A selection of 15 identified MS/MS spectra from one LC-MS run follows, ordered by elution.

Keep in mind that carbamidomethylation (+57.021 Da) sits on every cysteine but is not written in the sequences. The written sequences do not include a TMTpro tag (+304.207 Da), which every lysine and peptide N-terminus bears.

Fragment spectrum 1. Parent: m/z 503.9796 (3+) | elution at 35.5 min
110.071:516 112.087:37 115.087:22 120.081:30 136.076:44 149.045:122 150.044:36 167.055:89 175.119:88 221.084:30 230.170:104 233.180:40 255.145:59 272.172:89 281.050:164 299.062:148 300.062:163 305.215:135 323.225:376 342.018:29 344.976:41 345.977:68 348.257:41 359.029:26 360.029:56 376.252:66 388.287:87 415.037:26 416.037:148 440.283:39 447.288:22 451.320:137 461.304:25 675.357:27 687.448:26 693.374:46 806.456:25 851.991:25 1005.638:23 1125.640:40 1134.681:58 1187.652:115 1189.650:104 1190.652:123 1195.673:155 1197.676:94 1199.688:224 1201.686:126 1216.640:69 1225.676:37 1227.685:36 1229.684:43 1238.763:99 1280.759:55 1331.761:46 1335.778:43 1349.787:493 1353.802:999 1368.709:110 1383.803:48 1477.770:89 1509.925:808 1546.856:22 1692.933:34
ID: AESTIKPR (prob. 90%)
Theoretical neutral mass: 1508.9172 Da; Intensity explained: 22%
Peak annotations:
1509.93 prec+
305.22 intact tag
1238.76 b_6+
272.17 y_2+
175.12 y_1+
376.25 b_1+
255.15 y_2-NH3+
1134.68 y_7+
693.37 b_4+
348.26 a_1+
112.09 imm. R-NH3
675.36 b_4-H2O+
687.45 y_3-NH3+
806.46 b_5+
1005.64 y_6+

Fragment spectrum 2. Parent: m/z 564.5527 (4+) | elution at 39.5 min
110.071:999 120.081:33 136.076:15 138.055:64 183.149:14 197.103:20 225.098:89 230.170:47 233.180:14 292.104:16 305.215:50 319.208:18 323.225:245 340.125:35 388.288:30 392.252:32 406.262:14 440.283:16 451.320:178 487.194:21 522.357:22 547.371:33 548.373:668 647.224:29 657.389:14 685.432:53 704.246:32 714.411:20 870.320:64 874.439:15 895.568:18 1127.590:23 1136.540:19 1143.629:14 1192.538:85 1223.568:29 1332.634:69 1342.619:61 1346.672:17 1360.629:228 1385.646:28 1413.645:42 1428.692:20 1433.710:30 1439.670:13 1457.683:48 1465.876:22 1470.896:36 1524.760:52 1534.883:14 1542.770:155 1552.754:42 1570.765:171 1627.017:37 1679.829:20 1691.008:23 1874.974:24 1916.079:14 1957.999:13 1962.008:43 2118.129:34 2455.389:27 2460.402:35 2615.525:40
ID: HSDFCGPSPAPLHPK (prob. 90%)
Theoretical neutral mass: 2254.1814 Da; Intensity explained: 65%
Peak annotations:
110.07 imm. H
548.37 y_2+
1360.63 b_10+
451.32 y_1+
1570.77 b_12+
1542.77 a_12+
1192.54 b_8+
1332.63 a_10+
1342.62 b_10-H2O+
685.43 y_3+
305.22 intact tag
1457.68 b_11+
1552.75 b_12-H2O+
120.08 imm. F
895.57 y_5+
1439.67 b_11-H2O+

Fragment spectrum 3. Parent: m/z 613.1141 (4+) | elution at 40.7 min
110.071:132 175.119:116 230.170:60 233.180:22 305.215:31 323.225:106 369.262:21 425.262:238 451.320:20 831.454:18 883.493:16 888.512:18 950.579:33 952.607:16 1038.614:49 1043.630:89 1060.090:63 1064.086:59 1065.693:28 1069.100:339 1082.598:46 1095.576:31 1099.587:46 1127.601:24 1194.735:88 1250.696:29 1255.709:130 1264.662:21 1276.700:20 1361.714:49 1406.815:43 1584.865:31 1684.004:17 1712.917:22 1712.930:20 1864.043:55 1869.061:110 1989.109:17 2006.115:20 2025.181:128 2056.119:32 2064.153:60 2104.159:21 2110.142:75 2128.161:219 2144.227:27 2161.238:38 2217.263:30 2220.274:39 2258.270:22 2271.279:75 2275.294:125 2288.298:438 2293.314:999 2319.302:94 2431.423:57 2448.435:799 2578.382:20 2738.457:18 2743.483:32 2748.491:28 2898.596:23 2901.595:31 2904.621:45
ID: KQSLEPDKADHIR (prob. 99%)
Theoretical neutral mass: 2448.4270 Da; Intensity explained: 20%
Peak annotations:
425.26 y_3+
110.07 imm. H
1255.71 y_8+
2025.18 b_10+
175.12 y_1+
1043.63 y_6+
1194.74 b_5+
1406.82 b_7+
1584.87 y_11+
305.22 intact tag
1065.69 b_4+
2144.23 b_11-H2O+
369.26 b_1++
1712.93 y_12+
831.45 int PDKAD
952.61 b_3+

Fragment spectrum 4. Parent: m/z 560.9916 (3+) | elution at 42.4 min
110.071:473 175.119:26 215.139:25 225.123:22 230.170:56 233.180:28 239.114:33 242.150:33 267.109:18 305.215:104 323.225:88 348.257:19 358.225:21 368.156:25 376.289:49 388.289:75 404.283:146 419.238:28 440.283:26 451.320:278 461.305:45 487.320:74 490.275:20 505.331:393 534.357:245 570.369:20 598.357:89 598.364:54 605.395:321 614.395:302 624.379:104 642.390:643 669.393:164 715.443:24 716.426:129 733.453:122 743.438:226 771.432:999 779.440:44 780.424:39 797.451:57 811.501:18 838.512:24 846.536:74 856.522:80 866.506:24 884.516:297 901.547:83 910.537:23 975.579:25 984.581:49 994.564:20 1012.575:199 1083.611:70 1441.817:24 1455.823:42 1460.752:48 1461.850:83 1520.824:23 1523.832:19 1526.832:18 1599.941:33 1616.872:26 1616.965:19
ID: VTHELQAM(ox)K (prob. 99%)
Theoretical neutral mass: 1679.9526 Da; Intensity explained: 83%
Peak annotations:
771.43 b_4+
642.39 b_3+
110.07 imm. H
505.33 b_2+
605.40 y_3-CH4SO+
614.40 a_3+
884.52 b_5+
451.32 y_1+
534.36 y_2-CH4SO+
743.44 a_4+
1012.58 b_6+
669.39 y_3+
404.28 b_1+
733.45 y_4-CH4SO+
305.22 intact tag
624.38 b_3-H2O+
598.36 y_2+
856.52 a_5+
487.32 b_2-H2O+
846.54 y_5-CH4SO+
1083.61 b_7+
797.45 y_4+
984.58 a_6+
376.29 a_1+
779.44 y_4-H2O+
780.42 y_4-NH3+
242.15 int LQ
239.11 int TH
368.16 int THE
975.58 y_6-CH4SO+
866.51 b_5-H2O+
910.54 y_5+
994.56 b_6-H2O+
267.11 int HE

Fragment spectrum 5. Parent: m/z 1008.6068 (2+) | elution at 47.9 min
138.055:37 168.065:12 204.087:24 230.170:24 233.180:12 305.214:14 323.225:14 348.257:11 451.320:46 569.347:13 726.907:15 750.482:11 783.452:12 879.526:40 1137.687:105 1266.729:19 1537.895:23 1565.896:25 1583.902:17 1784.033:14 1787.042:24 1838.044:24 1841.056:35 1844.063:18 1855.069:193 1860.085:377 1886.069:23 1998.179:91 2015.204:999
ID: RKEDEWIK (prob. 90%)
Theoretical neutral mass: 2015.1985 Da; Intensity explained: 14%
Peak annotations:
1137.69 b_4+
451.32 y_1+
879.53 y_4+
1565.90 b_7+
1537.90 y_7-H2O+
1266.73 b_5+
726.91 b_6++
305.21 intact tag
569.35 b_4++
783.45 b_7++
750.48 y_3+

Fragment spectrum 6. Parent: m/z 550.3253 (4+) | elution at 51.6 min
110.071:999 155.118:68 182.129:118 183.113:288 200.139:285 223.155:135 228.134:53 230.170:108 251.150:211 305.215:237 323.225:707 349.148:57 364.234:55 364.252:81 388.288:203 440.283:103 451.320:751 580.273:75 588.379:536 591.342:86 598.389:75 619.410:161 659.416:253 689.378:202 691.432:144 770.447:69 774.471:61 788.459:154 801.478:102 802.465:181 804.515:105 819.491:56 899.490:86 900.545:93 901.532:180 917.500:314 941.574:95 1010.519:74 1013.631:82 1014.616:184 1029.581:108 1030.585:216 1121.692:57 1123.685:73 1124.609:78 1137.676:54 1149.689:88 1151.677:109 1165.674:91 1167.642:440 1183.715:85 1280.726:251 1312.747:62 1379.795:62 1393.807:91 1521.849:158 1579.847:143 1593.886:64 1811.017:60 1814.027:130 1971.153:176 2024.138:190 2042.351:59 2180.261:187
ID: QVSSLVLHIEEAHK (prob. 99%)
Theoretical neutral mass: 2197.2716 Da; Intensity explained: 58%
Peak annotations:
110.07 imm. H
451.32 y_1+
588.38 y_2+
1167.64 y_7+
917.50 y_5+
659.42 y_3+
1280.73 y_8+
305.22 intact tag
1030.59 y_6+
251.15 int LH
689.38 b_4-NH3+
1014.62 b_7-NH3+
802.47 b_5-NH3+
901.53 b_6-NH3+
1521.85 b_11-H2O+
788.46 y_4+
223.16 int LH-CO
1151.68 b_8-NH3+
801.48 b_5-H2O+
900.55 b_6-H2O+
1393.81 b_10-NH3+
899.49 y_5-H2O+
1013.63 b_7-H2O+
770.45 y_4-H2O+
1593.89 b_12-NH3+
1379.80 y_9+
819.49 b_5+
364.23 int LHI

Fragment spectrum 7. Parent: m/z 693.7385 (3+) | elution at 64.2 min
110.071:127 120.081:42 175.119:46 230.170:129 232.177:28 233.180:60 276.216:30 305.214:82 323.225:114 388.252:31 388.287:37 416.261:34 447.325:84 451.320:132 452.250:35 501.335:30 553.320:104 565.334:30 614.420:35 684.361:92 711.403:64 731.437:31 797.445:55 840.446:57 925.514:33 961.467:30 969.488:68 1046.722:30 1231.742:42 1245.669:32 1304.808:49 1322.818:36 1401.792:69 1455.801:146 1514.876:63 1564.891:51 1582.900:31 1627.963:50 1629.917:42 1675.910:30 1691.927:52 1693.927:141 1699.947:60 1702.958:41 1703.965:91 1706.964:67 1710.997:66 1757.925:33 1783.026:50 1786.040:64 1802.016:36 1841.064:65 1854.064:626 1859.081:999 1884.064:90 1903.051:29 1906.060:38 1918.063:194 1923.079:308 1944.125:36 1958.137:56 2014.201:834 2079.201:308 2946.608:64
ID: M(ox)ILKEEMEK (prob. 90%)
Theoretical neutral mass: 2078.1937 Da; Intensity explained: 17%
Peak annotations:
2079.20 prec+
451.32 y_1+
305.21 intact tag
1401.79 y_6+
969.49 y_5+
711.40 y_3+
1514.88 y_7+
840.45 y_4+
1564.89 b_8-CH4SO+
1627.96 y_8+
1304.81 b_6-CH4SO+
614.42 b_3-CH4SO+
452.25 b_1+
1046.72 b_4-CH4SO+
501.34 b_2-CH4SO+
565.33 b_2+

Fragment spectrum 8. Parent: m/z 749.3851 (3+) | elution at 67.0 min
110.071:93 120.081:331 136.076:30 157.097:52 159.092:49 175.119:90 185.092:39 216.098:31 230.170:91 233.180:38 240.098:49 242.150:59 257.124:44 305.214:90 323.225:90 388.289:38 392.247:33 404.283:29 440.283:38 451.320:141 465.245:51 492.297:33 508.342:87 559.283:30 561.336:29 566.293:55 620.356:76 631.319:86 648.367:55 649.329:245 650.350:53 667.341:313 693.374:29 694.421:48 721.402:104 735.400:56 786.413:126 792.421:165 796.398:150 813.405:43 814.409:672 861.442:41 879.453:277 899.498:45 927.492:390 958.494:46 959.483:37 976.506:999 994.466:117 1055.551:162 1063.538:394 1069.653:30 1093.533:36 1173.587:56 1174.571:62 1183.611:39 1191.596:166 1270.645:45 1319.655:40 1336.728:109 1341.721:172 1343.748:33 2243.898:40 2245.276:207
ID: CTTFLQQSPSGSSATTLR (prob. 99%)
Theoretical neutral mass: 2245.1333 Da; Intensity explained: 73%
Peak annotations:
976.51 y_10+
814.41 b_4+
1063.54 y_11+
927.49 b_5+
120.08 imm. F
667.34 b_3+
879.45 y_9+
649.33 b_3-H2O+
1191.60 y_12+
792.42 y_8+
1055.55 b_6+
796.40 b_4-H2O+
786.41 a_4+
305.21 intact tag
175.12 y_1+
1174.57 y_12-NH3+
242.15 int LQ
1173.59 y_12-H2O+
735.40 y_7+
648.37 y_6+
566.29 b_2+
157.10 int SP-CO
465.25 b_1+
958.49 y_10-H2O+
899.50 a_5+
1270.65 b_8+
257.12 int QQ
861.44 y_9-H2O+
1319.66 y_13+
185.09 int SP
1183.61 b_7+
959.48 y_10-NH3+
216.10 int QS
561.34 y_5+

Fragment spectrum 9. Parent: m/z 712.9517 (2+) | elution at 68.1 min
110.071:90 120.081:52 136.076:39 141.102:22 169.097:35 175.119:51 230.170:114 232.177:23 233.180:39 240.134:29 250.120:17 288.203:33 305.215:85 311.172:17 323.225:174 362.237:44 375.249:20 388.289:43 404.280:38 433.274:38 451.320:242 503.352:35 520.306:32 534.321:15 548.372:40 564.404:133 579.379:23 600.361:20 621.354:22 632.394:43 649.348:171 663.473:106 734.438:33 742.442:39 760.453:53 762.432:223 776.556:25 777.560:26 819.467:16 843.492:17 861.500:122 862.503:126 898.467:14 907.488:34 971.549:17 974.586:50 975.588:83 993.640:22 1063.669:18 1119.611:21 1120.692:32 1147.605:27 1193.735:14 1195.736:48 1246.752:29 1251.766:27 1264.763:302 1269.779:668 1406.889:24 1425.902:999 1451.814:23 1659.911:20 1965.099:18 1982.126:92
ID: GASEIVLK (prob. 99%)
Theoretical neutral mass: 1423.8896 Da; Intensity explained: 29%
Peak annotations:
451.32 y_1+
762.43 b_5+
649.35 b_4+
564.40 y_2+
862.50 b_6+ 13C
861.50 b_6+
663.47 y_3+
305.22 intact tag
974.59 b_7+
362.24 b_1+
433.27 b_2+
734.44 a_5+
520.31 b_3+
776.56 y_4+
621.35 a_4+
1063.67 y_7+
843.49 b_6-H2O+

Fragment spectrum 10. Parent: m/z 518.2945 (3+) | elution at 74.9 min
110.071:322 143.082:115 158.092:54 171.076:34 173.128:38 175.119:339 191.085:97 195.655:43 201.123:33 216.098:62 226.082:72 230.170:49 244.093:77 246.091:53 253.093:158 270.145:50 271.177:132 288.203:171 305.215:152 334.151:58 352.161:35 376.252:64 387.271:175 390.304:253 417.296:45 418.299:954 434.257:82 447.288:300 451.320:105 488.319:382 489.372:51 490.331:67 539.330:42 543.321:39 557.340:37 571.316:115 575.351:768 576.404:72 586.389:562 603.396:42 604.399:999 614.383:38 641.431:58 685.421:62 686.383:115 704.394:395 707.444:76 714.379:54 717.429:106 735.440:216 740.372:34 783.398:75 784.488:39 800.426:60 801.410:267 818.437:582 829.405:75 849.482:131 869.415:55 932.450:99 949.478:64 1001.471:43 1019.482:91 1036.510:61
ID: IVSMNESTVLR (prob. 99%)
Theoretical neutral mass: 1551.8615 Da; Intensity explained: 76%
Peak annotations:
604.40 b_3+
418.30 b_1+
575.35 y_5+
818.44 y_7+
586.39 b_3-H2O+
704.39 y_6+
488.32 y_4+
175.12 y_1+
801.41 y_7-NH3+
390.30 a_1+
735.44 b_4+
387.27 y_3+
288.20 y_2+
305.22 intact tag
271.18 y_2-NH3+
849.48 b_5+
686.38 y_6-H2O+
717.43 b_4-H2O+
932.45 y_8-NH3+
1019.48 y_9-NH3+
244.09 int NE
707.44 a_4+
576.40 a_3+
226.08 int NE-H2O
949.48 y_8+
216.10 int NE-CO
1036.51 y_9+
800.43 y_7-H2O+
158.09 y_1-NH3+
246.09 int MN
489.37 a_2+
173.13 int TV-CO
557.34 y_5-H2O+
201.12 int TV

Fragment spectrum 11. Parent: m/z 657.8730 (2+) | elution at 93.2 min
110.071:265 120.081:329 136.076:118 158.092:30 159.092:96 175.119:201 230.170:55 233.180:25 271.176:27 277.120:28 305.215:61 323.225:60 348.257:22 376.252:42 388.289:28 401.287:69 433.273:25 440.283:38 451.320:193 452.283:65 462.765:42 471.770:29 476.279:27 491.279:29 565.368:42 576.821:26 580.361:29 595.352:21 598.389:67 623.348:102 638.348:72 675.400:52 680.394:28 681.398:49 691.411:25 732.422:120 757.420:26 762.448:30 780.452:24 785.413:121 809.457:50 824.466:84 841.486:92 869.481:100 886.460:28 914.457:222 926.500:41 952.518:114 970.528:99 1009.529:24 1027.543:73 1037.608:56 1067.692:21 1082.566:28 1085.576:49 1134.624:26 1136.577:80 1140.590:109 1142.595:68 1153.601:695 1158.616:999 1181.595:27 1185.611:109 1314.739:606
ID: GEFFELIR (prob. 99%)
Theoretical neutral mass: 1313.7304 Da; Intensity explained: 31%
Peak annotations:
1314.74 prec+
120.08 imm. F
914.46 b_5+
175.12 y_1+
785.41 b_4+
824.47 y_6+
1027.54 b_6+
638.35 b_3+
401.29 y_3+
305.22 intact tag
158.09 y_1-NH3+
491.28 b_2+
886.46 a_5+
271.18 y_2-NH3+
757.42 a_4+
1009.53 b_6-H2O+

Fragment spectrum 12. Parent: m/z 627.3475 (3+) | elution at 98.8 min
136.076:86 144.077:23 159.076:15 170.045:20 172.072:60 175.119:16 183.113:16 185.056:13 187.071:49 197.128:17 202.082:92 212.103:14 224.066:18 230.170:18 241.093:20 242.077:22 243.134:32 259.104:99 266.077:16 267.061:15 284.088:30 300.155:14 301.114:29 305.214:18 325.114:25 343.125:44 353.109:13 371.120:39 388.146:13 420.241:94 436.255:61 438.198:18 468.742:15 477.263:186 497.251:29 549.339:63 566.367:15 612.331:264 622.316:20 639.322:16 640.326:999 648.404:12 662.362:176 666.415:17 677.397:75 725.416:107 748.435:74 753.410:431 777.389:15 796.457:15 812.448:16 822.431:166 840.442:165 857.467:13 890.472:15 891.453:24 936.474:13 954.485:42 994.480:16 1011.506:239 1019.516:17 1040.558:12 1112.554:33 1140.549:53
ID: MIQALELDPNLYR (prob. 90%)
Theoretical neutral mass: 1879.0198 Da; Intensity explained: 14%
Peak annotations:
662.36 y_5+
136.08 imm. Y
677.40 b_3+
748.44 b_4+
549.34 b_2+
436.26 b_1+
305.21 intact tag
1019.52 y_8+
175.12 y_1+
890.47 y_7+
777.39 y_6+

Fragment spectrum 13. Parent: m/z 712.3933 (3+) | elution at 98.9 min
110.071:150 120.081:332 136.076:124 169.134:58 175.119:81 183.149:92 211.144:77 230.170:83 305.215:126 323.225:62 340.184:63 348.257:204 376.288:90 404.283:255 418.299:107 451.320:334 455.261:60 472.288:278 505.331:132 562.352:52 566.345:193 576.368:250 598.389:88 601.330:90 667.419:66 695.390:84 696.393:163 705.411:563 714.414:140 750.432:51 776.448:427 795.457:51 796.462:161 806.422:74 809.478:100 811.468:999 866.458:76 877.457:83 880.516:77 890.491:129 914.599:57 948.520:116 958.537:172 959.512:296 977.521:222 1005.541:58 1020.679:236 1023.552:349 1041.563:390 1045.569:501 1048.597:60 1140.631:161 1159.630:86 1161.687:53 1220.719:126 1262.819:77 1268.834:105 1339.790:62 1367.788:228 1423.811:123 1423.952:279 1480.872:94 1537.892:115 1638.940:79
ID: SLAEANSLSFPLEPLSR (prob. 99%)
Theoretical neutral mass: 2134.1595 Da; Intensity explained: 48%
Peak annotations:
811.47 y_7+
705.41 b_4+
1045.57 y_9+
776.45 b_5+
120.08 imm. F
959.51 b_7-H2O+
472.29 y_4+
576.37 b_3+
977.52 b_7+
958.54 y_8+
714.41 y_6+
505.33 b_2+
890.49 b_6+
305.22 intact tag
183.15 int PL-CO
601.33 y_5+
1159.63 b_9-H2O+
175.12 y_1+
211.14 int PL
340.18 int PLE
455.26 y_4-NH3+

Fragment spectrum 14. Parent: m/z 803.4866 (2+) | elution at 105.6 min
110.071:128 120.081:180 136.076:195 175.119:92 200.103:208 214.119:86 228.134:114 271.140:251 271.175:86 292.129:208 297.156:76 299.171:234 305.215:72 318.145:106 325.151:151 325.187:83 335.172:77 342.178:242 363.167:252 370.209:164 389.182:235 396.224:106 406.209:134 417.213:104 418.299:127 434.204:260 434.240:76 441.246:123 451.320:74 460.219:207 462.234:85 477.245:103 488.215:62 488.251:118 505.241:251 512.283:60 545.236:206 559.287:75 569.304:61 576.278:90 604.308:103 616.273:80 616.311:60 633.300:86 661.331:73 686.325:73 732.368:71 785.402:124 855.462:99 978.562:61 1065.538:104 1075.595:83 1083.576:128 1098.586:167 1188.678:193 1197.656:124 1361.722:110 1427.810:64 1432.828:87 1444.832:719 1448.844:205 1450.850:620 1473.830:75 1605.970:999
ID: ILSSCLLNLIR (prob. 90%)
Theoretical neutral mass: 1604.9608 Da; Intensity explained: 17%
Peak annotations:
1605.97 prec+
1188.68 y_10+
418.30 b_1+
175.12 y_1+
271.18 y_2-NH3+
1075.60 y_9+
305.22 intact tag
978.56 b_6+

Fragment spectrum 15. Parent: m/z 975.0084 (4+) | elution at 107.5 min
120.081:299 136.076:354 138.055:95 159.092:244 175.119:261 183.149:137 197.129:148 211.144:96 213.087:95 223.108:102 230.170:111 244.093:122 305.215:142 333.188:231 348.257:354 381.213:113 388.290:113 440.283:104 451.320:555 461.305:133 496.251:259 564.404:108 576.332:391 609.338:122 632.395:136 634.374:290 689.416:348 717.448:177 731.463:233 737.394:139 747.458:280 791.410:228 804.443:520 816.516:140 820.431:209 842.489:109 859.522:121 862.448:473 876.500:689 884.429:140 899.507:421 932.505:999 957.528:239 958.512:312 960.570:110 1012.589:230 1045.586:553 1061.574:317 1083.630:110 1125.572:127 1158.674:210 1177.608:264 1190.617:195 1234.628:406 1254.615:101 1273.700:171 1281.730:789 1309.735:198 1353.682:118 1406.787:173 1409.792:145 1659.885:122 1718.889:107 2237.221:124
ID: SIELEWDGPMAVTEYVISYQPTALGGLQLQQR (prob. 90%)
Theoretical neutral mass: 3895.9991 Da; Intensity explained: 31%
Peak annotations:
1281.73 y_12+
876.50 b_5+
899.51 y_8+
1234.63 b_8+
136.08 imm. Y
634.37 b_3+
747.46 b_4+
1177.61 b_7+
175.12 y_1+
159.09 imm. W
1012.59 y_9+
1409.79 y_13+
305.22 intact tag
1659.89 y_15+
1083.63 y_10+
842.49 y_7+

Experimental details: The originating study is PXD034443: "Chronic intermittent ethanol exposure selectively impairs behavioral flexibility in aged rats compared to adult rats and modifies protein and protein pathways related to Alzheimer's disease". The sample originates from Rattus norvegicus. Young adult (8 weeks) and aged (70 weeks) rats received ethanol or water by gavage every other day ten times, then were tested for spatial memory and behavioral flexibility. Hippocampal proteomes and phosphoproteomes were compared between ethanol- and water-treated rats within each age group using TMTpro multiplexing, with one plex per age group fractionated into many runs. Experimental condition: material: hippocampus; time: young adult (8 weeks old at start); tmt mix: ethanol gavage and water gavage rats; fraction: 6. enzyme=trypsin. Measured on Q Exactive HF.